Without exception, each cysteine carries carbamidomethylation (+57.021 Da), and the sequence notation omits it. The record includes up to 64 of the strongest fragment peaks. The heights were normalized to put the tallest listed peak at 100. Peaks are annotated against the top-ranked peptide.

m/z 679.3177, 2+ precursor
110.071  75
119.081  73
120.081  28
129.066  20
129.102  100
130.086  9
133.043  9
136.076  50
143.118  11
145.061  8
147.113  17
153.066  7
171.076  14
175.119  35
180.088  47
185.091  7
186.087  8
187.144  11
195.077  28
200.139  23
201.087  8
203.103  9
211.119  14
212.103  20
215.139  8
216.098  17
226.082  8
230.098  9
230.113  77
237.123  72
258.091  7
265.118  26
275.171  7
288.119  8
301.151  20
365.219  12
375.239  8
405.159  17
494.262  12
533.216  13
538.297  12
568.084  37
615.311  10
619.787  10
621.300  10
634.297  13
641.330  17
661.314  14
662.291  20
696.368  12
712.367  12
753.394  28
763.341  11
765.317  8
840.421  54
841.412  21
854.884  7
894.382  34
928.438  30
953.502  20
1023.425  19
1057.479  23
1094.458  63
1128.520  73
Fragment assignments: 147.113 [y1 +K]; 365.219 [y3 +FA]; 494.262 [y4 +E]; 641.330 [y5 +F]; 712.367 [y6 +A]; 841.412 [y7 +E]; 928.438 [y8 +S]; 1057.479 [y9 +E]; 1128.520 [y10 +A]; 230.113 [b2 +TQ]; 301.151 [b3 +A]; 129.102 [y1-18]; 130.086 [y1-17]; 200.139 [y2-18]; 619.787 [y11-18(2+)]; 212.103 [b2-18]; 288.119 [int(AES)]; 120.081 [Imm-F]
Possible identities:
  TQAESEAFEFAK (prob. 99%)
PTMs: none; Calculated monoisotopic mass: 1356.6198 Da; Precursor error: +0.8 ppm; Matched intensity: 34%; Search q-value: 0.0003; Stretches of unproven order: T1-Q2, F10-A11

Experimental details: Conditions of this sample: organism: Brassica napus; material: rapeseed protein isolate; extract: alkaline extraction, acid precipitation, soluble at pH 7.2, ultrafiltration 3 kDa. The enzyme used for digestion was trypsin. Acquisition details: instrument Orbitrap Exploris 480, fragmentation HCD.